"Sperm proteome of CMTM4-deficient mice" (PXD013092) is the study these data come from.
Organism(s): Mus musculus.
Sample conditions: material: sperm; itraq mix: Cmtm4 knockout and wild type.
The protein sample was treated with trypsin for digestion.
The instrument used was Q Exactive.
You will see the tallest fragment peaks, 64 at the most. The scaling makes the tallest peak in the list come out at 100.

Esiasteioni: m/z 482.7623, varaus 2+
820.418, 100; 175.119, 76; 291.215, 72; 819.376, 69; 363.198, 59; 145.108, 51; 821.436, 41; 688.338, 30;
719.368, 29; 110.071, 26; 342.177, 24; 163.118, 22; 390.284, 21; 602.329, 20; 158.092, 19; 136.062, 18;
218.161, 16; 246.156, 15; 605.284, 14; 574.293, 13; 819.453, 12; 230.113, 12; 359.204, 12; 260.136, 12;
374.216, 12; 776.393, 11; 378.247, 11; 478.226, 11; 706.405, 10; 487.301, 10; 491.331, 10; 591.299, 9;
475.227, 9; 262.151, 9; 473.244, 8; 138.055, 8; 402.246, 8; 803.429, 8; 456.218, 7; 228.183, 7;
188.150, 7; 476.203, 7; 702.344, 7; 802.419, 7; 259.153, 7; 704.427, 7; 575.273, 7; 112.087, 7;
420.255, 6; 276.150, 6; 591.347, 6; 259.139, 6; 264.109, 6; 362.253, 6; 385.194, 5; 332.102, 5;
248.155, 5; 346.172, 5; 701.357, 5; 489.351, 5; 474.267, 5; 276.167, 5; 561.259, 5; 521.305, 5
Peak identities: {"175.119": "y1", "276.167": "y2", "363.198": "y3", "478.226": "y4", "719.368": "y6", "246.156": "b1", "374.216": "b2", "487.301": "b3", "602.329": "b4", "158.092": "y1-NH3", "259.139": "y2-NH3", "346.172": "y3-NH3", "701.357": "y6-H2O", "702.344": "y6-NH3", "218.161": "a1", "112.087": "imm. R-NH3", "145.108": "cleaved tag"}
Suggested sequence: [iTRAQ4plex]-TQLDSTR
Estimated confidence: high
Matched intensity: 33%
Bonds covered: 6 of 6
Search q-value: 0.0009
Source protein: Tektin-4 (Tekt4, Q149S1)
Species: Mus musculus
Precursor neutral mass: 963.510 Da
Order not shown by the fragments: none